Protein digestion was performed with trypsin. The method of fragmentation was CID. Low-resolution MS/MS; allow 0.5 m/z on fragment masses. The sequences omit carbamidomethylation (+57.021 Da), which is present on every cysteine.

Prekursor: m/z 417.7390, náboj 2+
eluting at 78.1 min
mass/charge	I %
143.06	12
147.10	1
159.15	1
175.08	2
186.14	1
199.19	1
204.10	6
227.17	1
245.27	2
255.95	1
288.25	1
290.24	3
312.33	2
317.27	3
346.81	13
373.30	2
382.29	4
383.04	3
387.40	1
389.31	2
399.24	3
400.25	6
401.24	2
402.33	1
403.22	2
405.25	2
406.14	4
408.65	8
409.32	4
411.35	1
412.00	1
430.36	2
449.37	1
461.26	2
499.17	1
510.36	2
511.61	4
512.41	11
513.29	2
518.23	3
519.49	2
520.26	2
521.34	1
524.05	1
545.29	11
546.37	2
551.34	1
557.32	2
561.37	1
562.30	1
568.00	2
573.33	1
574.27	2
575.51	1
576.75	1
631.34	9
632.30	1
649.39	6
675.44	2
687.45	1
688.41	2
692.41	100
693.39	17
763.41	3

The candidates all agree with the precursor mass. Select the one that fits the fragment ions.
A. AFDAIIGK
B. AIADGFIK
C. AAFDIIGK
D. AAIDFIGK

C. Matched ions (b and y): 10 for A, 7 for B, 15 for C and 13 for D.

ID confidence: 0.99
What each peak is:
- b2, 143.06
- y2, 204.10
- b3, 290.24
- y3, 317.27
- y6^2, 346.81
- y7^2, 382.29
- y4, 430.36
- b5, 518.23
- y5, 545.29
- y5 iso1, 546.37
- b6, 631.34
- b6 iso1, 632.30
- y6-NH3, 675.44
- y6, 692.41
- y6 iso1, 693.39
- y7, 763.41